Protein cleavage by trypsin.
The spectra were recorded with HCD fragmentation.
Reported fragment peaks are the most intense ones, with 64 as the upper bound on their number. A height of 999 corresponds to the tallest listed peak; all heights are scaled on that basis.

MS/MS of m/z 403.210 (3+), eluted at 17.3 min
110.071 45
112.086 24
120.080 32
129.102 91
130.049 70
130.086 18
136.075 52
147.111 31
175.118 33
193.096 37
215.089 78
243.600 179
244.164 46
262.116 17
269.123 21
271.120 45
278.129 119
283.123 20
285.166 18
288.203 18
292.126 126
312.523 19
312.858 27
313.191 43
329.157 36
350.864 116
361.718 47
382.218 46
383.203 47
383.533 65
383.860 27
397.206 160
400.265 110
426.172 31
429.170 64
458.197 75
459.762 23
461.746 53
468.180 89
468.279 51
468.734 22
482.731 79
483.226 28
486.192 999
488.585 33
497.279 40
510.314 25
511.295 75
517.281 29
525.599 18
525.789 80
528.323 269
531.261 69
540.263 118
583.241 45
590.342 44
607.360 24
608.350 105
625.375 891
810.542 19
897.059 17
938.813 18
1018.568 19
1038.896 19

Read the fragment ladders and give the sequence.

The precursor m/z of 403.210 at charge 3+ translates to a neutral mass of 1206.608 Da.

y-ion ladder, read starting at the C-terminus, from H2O plus a proton (19.018):
y1 147.111: +128.093 = K
y2 244.164: +97.053 = P
y3 400.265: +156.101 = R
y4 528.323: +128.058 = Q
y5 625.375: +97.052 = P
Last y ion to MH+: 582.24 = residues not identified by this step

b fragments, read from the N-terminus, starting with one proton (1.007):
b? 429.170: +428.163 = residues not identified by this step
b? 486.192: +57.022 = G
b? 583.241: +97.049 = P

Sequence with mass gaps: [428.163]GPPQRPK.

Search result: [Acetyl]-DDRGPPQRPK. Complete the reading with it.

Gap 428.163 -> [Acetyl]-DDR (428.166)
Calculated mass 1206.611 Da; observed 1206.608 Da.

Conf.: 99%
Assigned peaks:
- 112.086: imm R-NH3
- 129.102: y1-H2O
- 130.049: a1
- 130.086: y1-NH3
- 147.111: y1
- 215.089: b3(2+)
- 243.600: b4(2+)
- 244.164: y2
- 283.123: b5-H2O(2+)
- 285.166: int(QR)
- 292.126: b5(2+)
- 312.523: y8(3+)
- 313.191: y5(2+)
- 329.157: int(DRG)
- 350.864: y9(3+)
- 361.718: y6(2+)
- 382.218: int(PQR)
- 397.206: precursor-H2O(3+)
- 400.265: y3
- 429.170: b3
- 458.197: a4
- 459.762: y8-NH3(2+)
- 468.180: b4-H2O
- 468.279: y8(2+)
- 482.731: b8(2+)
- 486.192: b4
- 510.314: y4-H2O
- 511.295: y4-NH3
- 517.281: y9-NH3(2+)
- 525.789: y9(2+)
- 528.323: y4
- 531.261: b9(2+)
- 583.241: b5
- 608.350: y5-NH3
- 625.375: y5